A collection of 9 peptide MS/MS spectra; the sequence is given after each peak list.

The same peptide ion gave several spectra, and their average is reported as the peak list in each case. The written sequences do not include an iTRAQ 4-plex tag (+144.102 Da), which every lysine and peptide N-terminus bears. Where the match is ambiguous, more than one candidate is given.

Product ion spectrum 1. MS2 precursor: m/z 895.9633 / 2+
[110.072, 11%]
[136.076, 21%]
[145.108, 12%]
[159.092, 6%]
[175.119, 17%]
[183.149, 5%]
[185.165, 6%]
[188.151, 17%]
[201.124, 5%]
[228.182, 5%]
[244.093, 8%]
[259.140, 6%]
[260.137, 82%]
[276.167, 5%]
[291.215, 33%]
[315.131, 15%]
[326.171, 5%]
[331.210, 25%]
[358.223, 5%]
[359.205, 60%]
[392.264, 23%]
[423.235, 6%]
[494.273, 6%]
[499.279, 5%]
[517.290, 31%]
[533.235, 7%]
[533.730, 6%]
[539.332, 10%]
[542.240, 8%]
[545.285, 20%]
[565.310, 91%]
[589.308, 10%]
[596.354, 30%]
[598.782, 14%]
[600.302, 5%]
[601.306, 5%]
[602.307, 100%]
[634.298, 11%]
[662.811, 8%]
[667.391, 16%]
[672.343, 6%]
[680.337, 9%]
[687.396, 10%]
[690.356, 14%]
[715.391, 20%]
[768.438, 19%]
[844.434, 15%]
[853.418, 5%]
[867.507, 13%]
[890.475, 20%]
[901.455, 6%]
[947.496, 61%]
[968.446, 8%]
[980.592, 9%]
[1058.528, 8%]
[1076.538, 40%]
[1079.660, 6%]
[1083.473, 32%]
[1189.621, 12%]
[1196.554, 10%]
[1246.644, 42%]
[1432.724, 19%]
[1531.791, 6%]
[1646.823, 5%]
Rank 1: DVWGIEGPIDAAFTR - confident, 99%
Peak assignments: 175.12 y1, 276.17 y2, 423.24 y3, 494.27 y4, 565.31 y5, 680.34 y6, 890.48 y8, 947.50 y9, 1076.54 y10, 1189.62 y11, 1246.64 y12, 1432.72 y13, 1531.79 y14, 260.14 b1, 359.21 b2, 545.29 b3, 602.31 b4, 715.39 b5, 844.43 b6, 901.46 b7, 259.14 y2-NH3, 1058.53 y10-H2O, 331.21 a2, 517.29 a3, 687.40 a5, 326.17 int. PID, 159.09 imm(W), 145.11 cleaved tag

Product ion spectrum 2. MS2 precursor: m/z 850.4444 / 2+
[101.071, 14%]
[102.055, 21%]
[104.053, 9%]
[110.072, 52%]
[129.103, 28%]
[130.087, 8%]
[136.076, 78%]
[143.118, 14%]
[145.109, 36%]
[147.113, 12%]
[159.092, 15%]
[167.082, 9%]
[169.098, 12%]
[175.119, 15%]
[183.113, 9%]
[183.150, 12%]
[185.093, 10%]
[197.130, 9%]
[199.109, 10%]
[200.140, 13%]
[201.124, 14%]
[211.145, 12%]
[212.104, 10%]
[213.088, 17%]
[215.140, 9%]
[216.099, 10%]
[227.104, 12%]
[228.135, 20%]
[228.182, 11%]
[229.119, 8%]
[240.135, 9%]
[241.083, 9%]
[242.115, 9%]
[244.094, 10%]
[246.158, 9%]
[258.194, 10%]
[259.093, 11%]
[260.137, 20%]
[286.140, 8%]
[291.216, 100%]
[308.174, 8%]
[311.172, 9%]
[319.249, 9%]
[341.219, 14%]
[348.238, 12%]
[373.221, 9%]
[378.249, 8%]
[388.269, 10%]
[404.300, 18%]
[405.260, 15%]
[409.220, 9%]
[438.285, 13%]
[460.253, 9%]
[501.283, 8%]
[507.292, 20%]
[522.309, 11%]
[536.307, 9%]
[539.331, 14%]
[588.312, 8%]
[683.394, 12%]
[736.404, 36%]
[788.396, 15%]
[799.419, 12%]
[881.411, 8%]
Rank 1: DLSAQEIMETFK - confident, 99%
Peak assignments: 291.22 y1, 438.29 y2, 539.33 y3, 799.42 y5, 260.14 b1, 373.22 b2, 460.25 b3, 788.40 b6, 522.31 y3-NH3, 101.07 imm(Q), 102.06 imm(E), 104.05 imm(M), 145.11 cleaved tag

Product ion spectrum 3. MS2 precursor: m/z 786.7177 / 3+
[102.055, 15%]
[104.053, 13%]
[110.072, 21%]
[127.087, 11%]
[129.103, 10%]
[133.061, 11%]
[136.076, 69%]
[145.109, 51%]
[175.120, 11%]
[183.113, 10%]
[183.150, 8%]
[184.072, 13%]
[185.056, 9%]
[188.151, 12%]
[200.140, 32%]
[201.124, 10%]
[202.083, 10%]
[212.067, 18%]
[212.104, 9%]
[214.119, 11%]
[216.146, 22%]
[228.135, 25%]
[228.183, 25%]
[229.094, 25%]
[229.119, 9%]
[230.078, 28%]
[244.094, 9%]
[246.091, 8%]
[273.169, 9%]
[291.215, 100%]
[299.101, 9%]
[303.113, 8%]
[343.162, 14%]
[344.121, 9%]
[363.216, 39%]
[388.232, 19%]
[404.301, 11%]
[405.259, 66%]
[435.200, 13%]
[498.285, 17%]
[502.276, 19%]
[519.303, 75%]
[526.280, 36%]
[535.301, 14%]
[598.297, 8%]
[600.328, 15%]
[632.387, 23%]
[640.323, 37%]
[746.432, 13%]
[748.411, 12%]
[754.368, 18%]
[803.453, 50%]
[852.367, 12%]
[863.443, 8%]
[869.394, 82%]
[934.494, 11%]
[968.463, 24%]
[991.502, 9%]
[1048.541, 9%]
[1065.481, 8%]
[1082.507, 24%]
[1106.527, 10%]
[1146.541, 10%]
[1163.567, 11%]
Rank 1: AFYNNDVNIDNMGNINNK - confident, 99%
Peak assignments: 291.22 y1, 405.26 y2, 519.30 y3, 632.39 y4, 746.43 y5, 803.45 y6, 934.49 y7, 1048.54 y8, 1163.57 y9, 216.15 b1, 363.22 b2, 526.28 b3, 640.32 b4, 754.37 b5, 869.39 b6, 968.46 b7, 1082.51 b8, 388.23 y2-NH3, 502.28 y3-NH3, 1146.54 y9-NH3, 852.37 b6-NH3, 1065.48 b8-NH3, 188.15 a1, 498.29 a3, 200.14 int. NI-CO, 201.12 int. ID-CO, 202.08 int. ND-CO, 214.12 int. VN, 228.14 int. NI, 229.09 int. NN, 229.12 int. ID, 230.08 int. ND, 246.09 int. NM, 303.11 int. NMG, 343.16 int. NID, 344.12 int. NND, 104.05 imm(M), 136.08 imm(Y), 145.11 cleaved tag

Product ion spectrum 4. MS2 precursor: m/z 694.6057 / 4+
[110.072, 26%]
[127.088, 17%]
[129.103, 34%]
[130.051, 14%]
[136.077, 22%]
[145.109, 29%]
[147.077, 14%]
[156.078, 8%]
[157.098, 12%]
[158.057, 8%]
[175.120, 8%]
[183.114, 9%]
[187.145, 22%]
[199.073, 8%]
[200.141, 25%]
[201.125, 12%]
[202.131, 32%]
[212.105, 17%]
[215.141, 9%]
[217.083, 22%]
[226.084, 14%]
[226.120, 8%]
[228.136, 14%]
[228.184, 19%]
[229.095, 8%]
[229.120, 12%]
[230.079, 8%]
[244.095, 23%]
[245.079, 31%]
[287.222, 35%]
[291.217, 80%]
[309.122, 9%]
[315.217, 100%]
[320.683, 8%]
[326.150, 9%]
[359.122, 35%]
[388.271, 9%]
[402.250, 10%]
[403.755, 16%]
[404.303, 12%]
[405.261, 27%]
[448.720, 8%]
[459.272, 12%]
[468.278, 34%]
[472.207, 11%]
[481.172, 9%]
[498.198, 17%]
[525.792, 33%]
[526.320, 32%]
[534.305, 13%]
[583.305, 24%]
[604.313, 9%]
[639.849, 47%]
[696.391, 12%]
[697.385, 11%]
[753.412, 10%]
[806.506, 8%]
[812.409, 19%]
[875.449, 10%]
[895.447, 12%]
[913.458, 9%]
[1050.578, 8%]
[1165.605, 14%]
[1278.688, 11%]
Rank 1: GIPNNGDTIDENIIDDEKENK - confident, 99%
Peak assignments: 291.22 y1, 405.26 y2, 534.31 y3, 806.51 y4, 403.76 y4^2, 468.28 y5^2, 1050.58 y6, 525.79 y6^2, 1165.61 y7, 583.31 y7^2, 1278.69 y8, 639.85 y8^2, 696.39 y9^2, 753.41 y10^2, 875.45 y12^2, 202.13 b1, 315.22 b2, 526.32 b4, 697.39 b6, 812.41 b7, 913.46 b8, 459.27 y5-H2O^2, 895.45 b8-H2O, 287.22 a2, 187.15 int. TI-CO, 199.07 int. DT-H2O, 200.14 int. NI-CO, 201.13 int. ID-CO, 212.11 int. PN, 215.14 int. TI, 217.08 int. DT, 226.08 int. EN-H2O, 228.14 int. NI, 229.10 int. NN, 229.12 int. ID, 244.10 int. EN, 245.08 int. DE, 326.15 int. PNN, 359.12 int. DEN, 402.25 int. EK, 472.21 int. IDEN, 498.20 int. PNNGD, 145.11 cleaved tag

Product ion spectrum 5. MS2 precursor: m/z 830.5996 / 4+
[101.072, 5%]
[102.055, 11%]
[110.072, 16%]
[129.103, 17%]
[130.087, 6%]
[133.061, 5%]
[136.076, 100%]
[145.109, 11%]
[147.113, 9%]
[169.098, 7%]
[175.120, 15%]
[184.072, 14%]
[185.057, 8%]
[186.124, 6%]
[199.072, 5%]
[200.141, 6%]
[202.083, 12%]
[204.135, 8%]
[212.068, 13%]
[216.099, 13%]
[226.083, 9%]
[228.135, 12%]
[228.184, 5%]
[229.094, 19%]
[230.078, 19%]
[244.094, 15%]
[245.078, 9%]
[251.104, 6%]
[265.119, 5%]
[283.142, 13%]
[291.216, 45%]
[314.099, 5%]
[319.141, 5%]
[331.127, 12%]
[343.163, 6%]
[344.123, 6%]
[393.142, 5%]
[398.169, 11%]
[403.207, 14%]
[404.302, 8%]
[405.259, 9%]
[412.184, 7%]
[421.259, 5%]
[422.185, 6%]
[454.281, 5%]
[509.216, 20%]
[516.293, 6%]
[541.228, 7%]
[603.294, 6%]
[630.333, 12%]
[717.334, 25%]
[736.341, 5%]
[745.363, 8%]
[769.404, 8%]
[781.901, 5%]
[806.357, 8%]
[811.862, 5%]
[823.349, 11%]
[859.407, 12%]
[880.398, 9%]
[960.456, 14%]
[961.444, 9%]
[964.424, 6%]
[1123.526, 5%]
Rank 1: ENTNNYTNDYTNDYTNDYTNDNINNR - fairly confident, 90%
Peak assignments: 175.12 y1, 403.21 y3, 516.29 y4, 630.33 y5, 745.36 y6, 859.41 y7, 960.46 y8, 1123.53 y9, 603.29 b4, 717.33 b5, 880.40 b6, 964.42 b7-NH3, 331.13 int. TND, 343.16 int. DNI, 344.12 int. NDN, 393.14 int. NDY, 102.06 imm(E), 136.08 imm(Y), 145.11 cleaved tag, 961.44 y8 iso1

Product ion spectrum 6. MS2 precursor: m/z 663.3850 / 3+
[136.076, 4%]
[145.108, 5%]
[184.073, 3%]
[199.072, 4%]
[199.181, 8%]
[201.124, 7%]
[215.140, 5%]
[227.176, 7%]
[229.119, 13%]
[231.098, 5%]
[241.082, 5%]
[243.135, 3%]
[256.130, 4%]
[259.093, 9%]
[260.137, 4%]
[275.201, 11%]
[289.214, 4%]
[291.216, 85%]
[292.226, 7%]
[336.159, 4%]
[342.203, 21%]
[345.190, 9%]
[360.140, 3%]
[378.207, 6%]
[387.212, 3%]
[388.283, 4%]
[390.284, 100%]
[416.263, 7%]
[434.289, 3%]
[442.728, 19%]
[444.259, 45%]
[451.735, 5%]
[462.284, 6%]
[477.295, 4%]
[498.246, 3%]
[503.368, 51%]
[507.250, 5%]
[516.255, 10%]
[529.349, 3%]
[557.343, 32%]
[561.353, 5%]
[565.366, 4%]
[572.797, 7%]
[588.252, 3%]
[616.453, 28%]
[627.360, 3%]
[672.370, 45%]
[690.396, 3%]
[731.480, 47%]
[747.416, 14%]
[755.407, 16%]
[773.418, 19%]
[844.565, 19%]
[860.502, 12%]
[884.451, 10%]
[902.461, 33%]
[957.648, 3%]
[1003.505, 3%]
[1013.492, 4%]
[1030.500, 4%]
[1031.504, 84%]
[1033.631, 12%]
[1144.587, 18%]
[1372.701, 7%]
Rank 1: EAVLDTEELLDLLVK - confident, 99%
Peak assignments: 291.22 y1, 390.28 y2, 503.37 y3, 616.45 y4, 731.48 y5, 844.57 y6, 957.65 y7, 345.19 b2, 444.26 b3, 557.34 b4, 672.37 b5, 773.42 b6, 902.46 b7, 1031.50 b8, 1144.59 b9, 1372.70 b11, 755.41 b6-H2O, 884.45 b7-H2O, 1013.49 b8-H2O, 416.26 a3, 529.35 a4, 1003.51 a8, 199.18 int. LL-CO, 201.12 int. LD-CO, 215.14 int. EL-CO, 227.18 int. LL, 229.12 int. LD, 231.10 int. TE, 241.08 int. EE-H2O, 243.14 int. EL, 259.09 int. EE, 342.20 int. LLD, 360.14 int. TEE, 145.11 cleaved tag

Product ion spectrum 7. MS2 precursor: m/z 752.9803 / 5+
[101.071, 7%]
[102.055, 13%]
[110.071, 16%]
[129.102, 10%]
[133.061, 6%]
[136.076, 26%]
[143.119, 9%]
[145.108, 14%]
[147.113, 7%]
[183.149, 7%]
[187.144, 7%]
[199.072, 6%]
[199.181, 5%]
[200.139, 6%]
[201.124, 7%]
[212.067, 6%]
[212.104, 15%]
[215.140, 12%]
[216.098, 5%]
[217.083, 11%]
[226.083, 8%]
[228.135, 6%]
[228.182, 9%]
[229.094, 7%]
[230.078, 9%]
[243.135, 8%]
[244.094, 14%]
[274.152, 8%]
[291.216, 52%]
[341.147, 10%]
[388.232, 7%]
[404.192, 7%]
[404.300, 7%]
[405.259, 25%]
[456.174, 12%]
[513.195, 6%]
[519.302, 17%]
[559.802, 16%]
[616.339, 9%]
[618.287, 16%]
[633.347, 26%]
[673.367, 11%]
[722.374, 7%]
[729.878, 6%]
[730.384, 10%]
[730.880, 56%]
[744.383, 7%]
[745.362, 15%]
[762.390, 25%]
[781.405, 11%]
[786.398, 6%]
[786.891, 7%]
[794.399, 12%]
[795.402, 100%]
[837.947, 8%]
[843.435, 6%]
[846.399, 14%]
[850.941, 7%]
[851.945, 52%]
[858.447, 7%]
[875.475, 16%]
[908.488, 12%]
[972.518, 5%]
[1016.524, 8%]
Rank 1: ETNELDKINDELLTDQGPNEDTLLENNNK - confident, 99%
Peak assignments: 291.22 y1, 405.26 y2, 519.30 y3, 633.35 y4, 762.39 y5, 875.48 y6, 274.15 b1, 618.29 b4, 846.40 b6, 559.80 b7^2, 616.34 b8^2, 673.37 b9^2, 730.88 b10^2, 795.40 b11^2, 851.95 b12^2, 908.49 b13^2, 1016.52 b15^2, 388.23 y2-NH3, 744.38 y5-H2O, 745.36 y5-NH3, 858.45 y6-NH3, 786.40 b11-H2O^2, 786.89 b11-NH3^2, 843.44 b12-NH3^2, 187.14 int. LT-CO, 199.07 int. TD-H2O, 200.14 int. IN-CO, 212.10 int. PN, 215.14 int. LT, 216.10 int. TN, 217.08 int. TD, 226.08 int. NE-H2O, 228.14 int. IN, 229.09 int. NN, 230.08 int. ND, 243.14 int. EL, 244.09 int. NE, 341.15 int. PNE, 456.17 int. PNED, 101.07 imm(Q), 102.06 imm(E), 145.11 cleaved tag

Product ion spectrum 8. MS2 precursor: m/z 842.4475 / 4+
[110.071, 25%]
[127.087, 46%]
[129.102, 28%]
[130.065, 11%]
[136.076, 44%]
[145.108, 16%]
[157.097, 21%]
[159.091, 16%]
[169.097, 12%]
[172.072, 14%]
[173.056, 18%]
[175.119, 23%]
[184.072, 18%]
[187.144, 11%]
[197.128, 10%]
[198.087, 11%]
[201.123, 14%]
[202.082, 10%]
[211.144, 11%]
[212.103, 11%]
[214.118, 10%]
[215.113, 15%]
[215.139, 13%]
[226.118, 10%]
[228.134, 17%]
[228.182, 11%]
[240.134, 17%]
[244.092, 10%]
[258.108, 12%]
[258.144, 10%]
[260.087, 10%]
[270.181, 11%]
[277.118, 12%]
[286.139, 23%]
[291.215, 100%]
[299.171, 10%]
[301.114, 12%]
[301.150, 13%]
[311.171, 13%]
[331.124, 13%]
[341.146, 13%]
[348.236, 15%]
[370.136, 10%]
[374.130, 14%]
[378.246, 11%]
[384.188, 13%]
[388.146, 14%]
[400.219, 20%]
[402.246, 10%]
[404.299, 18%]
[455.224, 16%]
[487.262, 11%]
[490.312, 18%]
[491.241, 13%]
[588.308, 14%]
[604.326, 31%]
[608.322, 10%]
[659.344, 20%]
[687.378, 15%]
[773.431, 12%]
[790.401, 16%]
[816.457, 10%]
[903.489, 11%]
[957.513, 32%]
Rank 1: AM(+15.99)QLWLPAGDTLLEM(+15.99)IVTHLPSPADAQK - fairly confident, 90%
Peak assignments: 291.22 y1, 490.31 y3, 773.43 y6, 957.51 y8, 491.24 b3, 604.33 b4, 790.40 b5, 903.49 b6, 402.25 y2-NH3, 588.31 y4-NH3, 659.34 y5-NH3, 226.12 int. PAG, 244.09 int. AGD, 258.11 int. ADA, 341.15 int. PAGD, 110.07 imm(H), 159.09 imm(W), 145.11 cleaved tag

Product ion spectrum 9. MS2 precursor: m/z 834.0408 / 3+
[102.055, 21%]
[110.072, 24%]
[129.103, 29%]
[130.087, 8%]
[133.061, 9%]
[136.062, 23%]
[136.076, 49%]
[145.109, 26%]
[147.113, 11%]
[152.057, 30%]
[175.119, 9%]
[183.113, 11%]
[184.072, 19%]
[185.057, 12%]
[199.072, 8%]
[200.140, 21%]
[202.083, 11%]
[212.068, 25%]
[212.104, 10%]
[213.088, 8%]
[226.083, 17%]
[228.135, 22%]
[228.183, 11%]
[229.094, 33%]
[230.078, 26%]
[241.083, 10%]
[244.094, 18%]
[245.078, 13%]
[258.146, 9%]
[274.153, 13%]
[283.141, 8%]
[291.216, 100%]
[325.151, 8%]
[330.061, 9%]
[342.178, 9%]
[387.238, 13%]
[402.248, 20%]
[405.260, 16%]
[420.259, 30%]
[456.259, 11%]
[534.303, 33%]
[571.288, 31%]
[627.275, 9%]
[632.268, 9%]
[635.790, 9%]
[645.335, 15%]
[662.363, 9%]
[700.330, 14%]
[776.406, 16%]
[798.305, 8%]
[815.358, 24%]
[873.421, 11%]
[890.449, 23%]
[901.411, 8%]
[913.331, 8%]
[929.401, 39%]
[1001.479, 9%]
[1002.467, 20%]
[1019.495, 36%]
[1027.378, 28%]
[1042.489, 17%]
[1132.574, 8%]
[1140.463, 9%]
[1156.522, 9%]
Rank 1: ELS(+79.97)DEDNLNNIENNQNEK - confident, 99%
Peak assignments: 291.22 y1, 420.26 y2, 534.30 y3, 662.36 y4, 776.41 y5, 890.45 y6, 1019.50 y7, 1132.57 y8, 274.15 b1, 387.24 b2, 798.31 b5, 913.33 b6, 1027.38 b7, 1140.46 b8, 402.25 y2-H2O, 645.34 y4-NH3, 873.42 y6-NH3, 1001.48 y7-H2O, 1002.47 y7-NH3, 456.26 b3-H3PO4, 571.29 b4-H3PO4, 700.33 b5-H3PO4, 815.36 b6-H3PO4, 929.40 b7-H3PO4, 1042.49 b8-H3PO4, 1156.52 b9-H3PO4, 200.14 int. NL-CO, 202.08 int. DN-CO, 226.08 int. EN-H2O, 228.14 int. NL, 229.09 int. NN, 230.08 int. DN, 244.09 int. EN, 245.08 int. DE, 342.18 int. NLN, 102.06 imm(E), 145.11 cleaved tag

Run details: The sample derives from Plasmodium falciparum. Fragmentation type: HCD.